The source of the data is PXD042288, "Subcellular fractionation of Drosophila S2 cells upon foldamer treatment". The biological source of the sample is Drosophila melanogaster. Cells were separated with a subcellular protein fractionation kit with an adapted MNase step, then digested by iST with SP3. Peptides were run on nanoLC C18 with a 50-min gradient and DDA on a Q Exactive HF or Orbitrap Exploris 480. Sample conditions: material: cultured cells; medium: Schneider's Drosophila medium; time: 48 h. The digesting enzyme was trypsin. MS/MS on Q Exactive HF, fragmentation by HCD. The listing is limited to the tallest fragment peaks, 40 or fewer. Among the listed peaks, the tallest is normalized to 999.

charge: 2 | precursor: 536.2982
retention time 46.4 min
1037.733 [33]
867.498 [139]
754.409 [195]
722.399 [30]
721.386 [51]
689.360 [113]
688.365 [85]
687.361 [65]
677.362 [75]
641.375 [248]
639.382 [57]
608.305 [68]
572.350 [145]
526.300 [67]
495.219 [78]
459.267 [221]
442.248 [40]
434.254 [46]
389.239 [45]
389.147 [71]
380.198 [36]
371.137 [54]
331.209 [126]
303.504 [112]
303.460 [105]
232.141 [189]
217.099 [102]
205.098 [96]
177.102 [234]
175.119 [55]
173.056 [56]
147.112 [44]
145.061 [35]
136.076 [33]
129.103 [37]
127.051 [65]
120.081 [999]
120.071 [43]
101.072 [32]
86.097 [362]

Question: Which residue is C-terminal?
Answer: Lysine [K].

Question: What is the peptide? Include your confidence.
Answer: GFIDLHELK
Probability correct: 99%

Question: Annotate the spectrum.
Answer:
- 86.10: imm(L/I)
- 120.08: imm(F)
- 129.10: y1-H2O
- 147.11: y1
- 177.10: a2
- 205.10: b2
- 389.24: y3
- 434.25: y7++
- 495.22: int(DLHE)
- 526.30: y4
- 639.38: y5
- 754.41: y6
- 867.50: y7

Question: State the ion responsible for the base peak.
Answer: That's imm(F) at m/z 120.081, in other words the immonium ion of phenylalanine.

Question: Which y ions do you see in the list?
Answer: y1, y3, y4, y5, y6 and y7.

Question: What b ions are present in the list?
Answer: b2.

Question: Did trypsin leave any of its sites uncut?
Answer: No missed sites.